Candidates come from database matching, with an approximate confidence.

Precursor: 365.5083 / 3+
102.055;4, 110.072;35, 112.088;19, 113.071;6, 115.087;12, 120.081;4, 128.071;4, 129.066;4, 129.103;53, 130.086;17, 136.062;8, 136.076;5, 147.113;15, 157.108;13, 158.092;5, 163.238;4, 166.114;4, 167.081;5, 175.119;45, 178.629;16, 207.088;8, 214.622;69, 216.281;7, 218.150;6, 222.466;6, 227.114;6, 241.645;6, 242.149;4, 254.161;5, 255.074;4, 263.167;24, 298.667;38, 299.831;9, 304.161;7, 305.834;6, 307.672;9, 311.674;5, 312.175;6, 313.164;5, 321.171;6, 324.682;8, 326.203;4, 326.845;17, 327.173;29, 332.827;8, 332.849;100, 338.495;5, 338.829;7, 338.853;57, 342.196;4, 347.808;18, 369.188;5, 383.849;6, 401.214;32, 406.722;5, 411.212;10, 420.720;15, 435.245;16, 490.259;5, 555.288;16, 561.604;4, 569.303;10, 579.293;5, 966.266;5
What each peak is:
175.119 y1 +R
304.161 y2 +E
401.214 y3 +P
157.108 b2(2+) +RR
214.622 b3(2+) +D
158.092 y1-17
569.303 y5-98
420.720 y7-98(2+)
411.212 b3-17
298.667 b5-98(2+)
332.849 prec-98(3+)
102.055 imm E
112.088 imm R-17
Possible peptides:
* RRDVS[Phospho]PER 0.99
Mods: phosphorylation on S5; Mass error: +0.1 ppm; Backbone bonds with an ion: 5 of 7; Protein match: Membrane-associated guanylate kinase, WW and PDZ domain-containing protein 1 (MAGI1, Q96QZ7); Location: 1375-1382; Observed mass: 1093.503 Da; Residues whose order the peaks leave open: V4-S5

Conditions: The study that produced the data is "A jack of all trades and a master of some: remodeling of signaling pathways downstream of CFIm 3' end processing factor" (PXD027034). Organism: Homo sapiens. Conditions of this sample: material: cultured cells (cell line). Acquisition was done on Q Exactive HF.